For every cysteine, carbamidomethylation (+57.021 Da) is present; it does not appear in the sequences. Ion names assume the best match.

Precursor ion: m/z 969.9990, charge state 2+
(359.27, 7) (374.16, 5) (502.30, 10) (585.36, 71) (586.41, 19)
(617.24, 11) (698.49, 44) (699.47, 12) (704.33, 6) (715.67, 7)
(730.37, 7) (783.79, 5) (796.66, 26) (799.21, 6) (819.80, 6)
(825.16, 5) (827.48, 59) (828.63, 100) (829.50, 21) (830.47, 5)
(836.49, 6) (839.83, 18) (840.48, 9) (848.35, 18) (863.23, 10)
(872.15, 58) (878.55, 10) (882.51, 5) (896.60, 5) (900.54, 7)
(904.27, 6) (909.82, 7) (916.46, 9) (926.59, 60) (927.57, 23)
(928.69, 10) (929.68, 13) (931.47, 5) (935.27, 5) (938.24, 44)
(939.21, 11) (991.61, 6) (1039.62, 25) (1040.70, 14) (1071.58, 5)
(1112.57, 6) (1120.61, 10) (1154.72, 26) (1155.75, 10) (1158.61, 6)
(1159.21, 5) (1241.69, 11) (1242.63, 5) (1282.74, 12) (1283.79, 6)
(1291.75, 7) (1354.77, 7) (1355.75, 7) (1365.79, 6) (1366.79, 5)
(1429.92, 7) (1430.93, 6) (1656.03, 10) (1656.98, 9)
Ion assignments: y3 = 359.27; y5 = 585.36; y6 = 698.49; y7 = 827.48; y8 = 926.59; y9 = 1039.62; y10 = 1154.72; y11 = 1282.74; y12 = 1429.92; y12++ = 715.67; y14 = 1656.03; y14++ = 828.63; y15++ = 872.15; b8 = 900.54; b10 = 1112.57; b11 = 1241.69; b12 = 1354.77; y15-H2O++ = 863.23; b8-H2O = 882.51; y5 iso1 = 586.41; y6 iso1 = 699.47; y8 iso1 = 927.57; y9 iso1 = 1040.70; y10 iso1 = 1155.75; b11 iso1 = 1242.63; y11 iso1 = 1283.79; b12 iso1 = 1355.75; y12 iso1 = 1430.93; y14 iso1 = 1656.98
Sequence: PVSPEM[Oxidation]QDIVELPEIAR (prob. 99%)
PTMs: oxidation on M6
Precursor error: +3.4 ppm
Share of listed intensity explained: 66%
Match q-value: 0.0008
Observed mass: 1937.983 Da
Order taken from the database: P1-V2, P4-E5, P13-E14, I15-R17

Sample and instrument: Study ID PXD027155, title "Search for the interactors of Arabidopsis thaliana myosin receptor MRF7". Sample source (organism): Arabidopsis thaliana. Conditions of this sample: strain: Col-0; material: whole seedlings; genotype: wild type; treatment: GFP-Trap pull-down; time: 2 weeks; medium: half-strength MS agar; extract: GFP-Trap co-immunoprecipitate, in-gel trypsin digest. The proteins were cleaved with trypsin. Fragmentation: CID; instrument: LTQ Orbitrap Velos. The fragment scans are low resolution (about ±0.5 m/z).